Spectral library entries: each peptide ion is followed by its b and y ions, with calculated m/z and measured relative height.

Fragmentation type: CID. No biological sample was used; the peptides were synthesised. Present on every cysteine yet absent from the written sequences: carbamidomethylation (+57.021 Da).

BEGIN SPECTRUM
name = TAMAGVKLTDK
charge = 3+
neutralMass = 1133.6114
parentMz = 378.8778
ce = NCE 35
147.113 / 1 "y1"; 173.092 / 9 "b2"; 182.097 / 1 "y3++"; 238.639 / 1 "y4++"; 262.140 / 1 "y2"; 302.687 / 1 "y5++"; 304.133 / 1 "b3"; 330.181 / 1 "b7++"
363.187 / 1 "y3"; 380.732 / 1 "y7++"; 386.723 / 1 "b8++"; 416.250 / 8 "y8++"; 432.191 / 1 "b5"; 437.247 / 1 "b9++"; 476.271 / 1 "y4"; 481.771 / 100 "y9++"
494.760 / 1 "b10++"; 517.289 / 29 "y10++"; 531.260 / 1 "b6"; 604.366 / 1 "y5"; 659.354 / 1 "b7"; 703.435 / 1 "y6"; 760.456 / 1 "y7"; 772.439 / 1 "b8"
831.493 / 1 "y8"; 873.486 / 1 "b9"; 962.534 / 1 "y9"
END SPECTRUM

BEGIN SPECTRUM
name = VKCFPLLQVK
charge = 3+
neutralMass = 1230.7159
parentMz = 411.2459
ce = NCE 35
147.113 / 2 "y1"; 187.624 / 1 "y3++"; 228.171 / 2 "b2"; 244.166 / 5 "y4++"; 246.181 / 3 "y2"; 268.138 / 2 "b4++"; 316.665 / 26 "b5++"; 349.234 / 33 "y6++"
373.207 / 69 "b6++"; 374.240 / 16 "y3"; 388.201 / 3 "b3"; 429.749 / 8 "b7++"; 487.324 / 100 "y4"; 493.778 / 3 "b8++"; 502.784 / 8 "y8++"; 535.270 / 13 "b4"
543.312 / 2 "b9++"; 566.831 / 18 "y9++"; 600.408 / 22 "y5"; 632.323 / 4 "b5"; 697.461 / 10 "y6"; 745.407 / 5 "b6"; 844.529 / 1 "y7"; 858.491 / 1 "b7"
986.549 / 1 "b8"; 1004.560 / 1 "y8"
END SPECTRUM

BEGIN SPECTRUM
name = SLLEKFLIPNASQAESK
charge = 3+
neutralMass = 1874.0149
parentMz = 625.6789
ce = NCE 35
201.123 / 1 "b2"; 234.145 / 1 "y2"; 281.645 / 1 "y5++"; 286.176 / 1 "b5++"; 314.207 / 1 "b3"; 325.161 / 1 "y6++"; 360.680 / 1 "y7++"; 363.187 / 1 "y3"
416.252 / 1 "b7++"; 434.225 / 1 "y4"; 443.250 / 1 "b4"; 466.228 / 100 "y9++"; 472.794 / 6 "b8++"; 521.321 / 1 "b9++"; 522.770 / 13 "y10++"; 562.283 / 1 "y5"
578.342 / 1 "b10++"; 579.312 / 1 "y11++"; 613.861 / 6 "b11++"; 649.315 / 3 "y6"; 652.846 / 1 "y12++"; 716.893 / 3 "y13++"; 718.413 / 1 "b6"; 720.352 / 2 "y7"
721.406 / 1 "b13++"; 756.925 / 1 "b14++"; 781.415 / 7 "y14++"; 821.446 / 2 "b15++"; 831.497 / 10 "b7"; 834.395 / 2 "y8"; 837.957 / 24 "y15++"; 864.962 / 1 "b16++"
894.499 / 1 "y16++"; 931.448 / 14 "y9"; 944.582 / 42 "b8"; 1041.634 / 1 "b9"; 1044.532 / 1 "y10"; 1155.677 / 1 "b10"; 1226.714 / 1 "b11"; 1304.684 / 1 "y12"
1313.746 / 1 "b12"
END SPECTRUM

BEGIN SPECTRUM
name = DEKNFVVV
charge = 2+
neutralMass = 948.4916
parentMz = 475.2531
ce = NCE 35
217.155 / 29 "y2"; 244.111 / 1 "b4++"; 245.077 / 4 "b2"; 316.223 / 1 "y3"; 353.218 / 3 "y6++"; 367.179 / 17 "b6++"; 373.172 / 1 "b3"; 416.714 / 100 "b7++"
463.292 / 1 "y4"; 487.215 / 1 "b4"; 577.334 / 1 "y5"; 634.283 / 4 "b5"; 705.429 / 7 "y6"; 733.352 / 63 "b6"; 832.420 / 52 "b7"; 834.472 / 1 "y7"
END SPECTRUM

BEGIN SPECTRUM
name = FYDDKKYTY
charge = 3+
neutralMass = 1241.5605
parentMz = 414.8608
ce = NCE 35
182.081 / 38 "y1"; 283.129 / 46 "y2"; 311.139 / 28 "b2"; 335.148 / 2 "b5++"; 351.695 / 62 "y5++"; 399.195 / 17 "b6++"; 409.208 / 39 "y6++"; 426.166 / 26 "b3"
446.192 / 2 "y3"; 466.722 / 73 "y7++"; 480.727 / 2 "b7++"; 531.251 / 25 "b8++"; 541.193 / 16 "b4"; 548.253 / 100 "y8++"; 574.287 / 7 "y4"; 669.288 / 1 "b5"
702.382 / 3 "y5"; 797.383 / 1 "b6"; 817.409 / 1 "y6"; 932.436 / 1 "y7"
END SPECTRUM

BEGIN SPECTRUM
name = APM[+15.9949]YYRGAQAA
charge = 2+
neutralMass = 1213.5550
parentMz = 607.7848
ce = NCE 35
287.159 / 1 "y6++"; 289.151 / 3 "y3"; 316.133 / 1 "b3"; 360.188 / 1 "y4"; 399.684 / 2 "b6++"; 417.209 / 2 "y5"; 428.195 / 1 "b7++"; 450.222 / 1 "y8++"
463.713 / 2 "b8++"; 479.196 / 18 "b4"; 523.740 / 13 "y9++"; 527.742 / 100 "b9++"; 563.261 / 58 "b10++"; 572.266 / 52 "y10++"; 573.310 / 37 "y6"; 642.259 / 4 "b5"
736.374 / 18 "y7"; 798.360 / 10 "b6"; 855.382 / 3 "b7"; 899.437 / 25 "y8"; 926.419 / 17 "b8"; 1046.472 / 15 "y9"; 1054.477 / 11 "b9"; 1125.515 / 1 "b10"
1143.525 / 1 "y10"
END SPECTRUM

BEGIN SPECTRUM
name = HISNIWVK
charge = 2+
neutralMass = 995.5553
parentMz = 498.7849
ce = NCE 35
147.113 / 2 "y1"; 246.181 / 6 "y2"; 251.150 / 35 "b2"; 283.158 / 1 "b5++"; 330.197 / 1 "y5++"; 338.182 / 1 "b3"; 376.198 / 6 "b6++"; 425.732 / 1 "b7++"
430.255 / 1 "y7++"; 432.261 / 5 "y3"; 452.225 / 2 "b4"; 545.345 / 1 "y4"; 565.309 / 13 "b5"; 659.388 / 2 "y5"; 746.420 / 100 "y6"; 751.389 / 13 "b6"
850.457 / 18 "b7"; 859.504 / 23 "y7"
END SPECTRUM

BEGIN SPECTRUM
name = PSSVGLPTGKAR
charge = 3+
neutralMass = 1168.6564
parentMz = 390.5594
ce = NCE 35
175.119 / 24 "y1"; 185.092 / 18 "b2"; 216.140 / 7 "y4++"; 246.156 / 7 "y2"; 272.124 / 5 "b3"; 315.190 / 62 "y6++"; 371.193 / 33 "b4"; 374.251 / 17 "y3"
400.243 / 13 "y8++"; 431.272 / 10 "y4"; 449.777 / 16 "y9++"; 462.761 / 14 "b10++"; 493.293 / 66 "y10++"; 498.280 / 12 "b11++"; 532.320 / 7 "y5"; 536.809 / 100 "y11++"
541.298 / 15 "b6"; 629.373 / 11 "y6"; 638.351 / 3 "b7"; 739.398 / 1 "b8"; 742.457 / 1 "y7"; 796.420 / 1 "b9"; 799.478 / 1 "y8"
END SPECTRUM

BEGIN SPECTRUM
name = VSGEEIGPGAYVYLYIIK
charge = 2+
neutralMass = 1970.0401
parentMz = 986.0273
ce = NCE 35
373.172 / 5 "b4"; 373.281 / 5 "y3"; 502.214 / 6 "b5"; 536.344 / 8 "y4"; 573.334 / 2 "y9++"; 615.298 / 17 "b6"; 649.428 / 5 "y5"; 650.371 / 2 "y11++"
672.320 / 14 "b7"; 678.882 / 2 "y12++"; 735.424 / 3 "y13++"; 769.373 / 3 "b8"; 799.945 / 4 "y14++"; 812.492 / 10 "y6"; 826.394 / 2 "b9"; 864.466 / 1 "y15++"
892.977 / 5 "y16++"; 897.431 / 11 "b10"; 911.560 / 9 "y7"; 936.493 / 2 "y17++"; 1060.495 / 5 "b11"; 1074.623 / 17 "y8"; 1145.661 / 5 "y9"; 1159.563 / 6 "b12"
1202.682 / 2 "y10"; 1299.735 / 65 "y11"; 1322.626 / 3 "b13"; 1356.756 / 100 "y12"; 1435.710 / 5 "b14"; 1469.840 / 22 "y13"; 1598.774 / 8 "b15"; 1598.883 / 8 "y14"
1711.858 / 3 "b16"; 1727.925 / 1 "y15"; 1824.942 / 1 "b17"
END SPECTRUM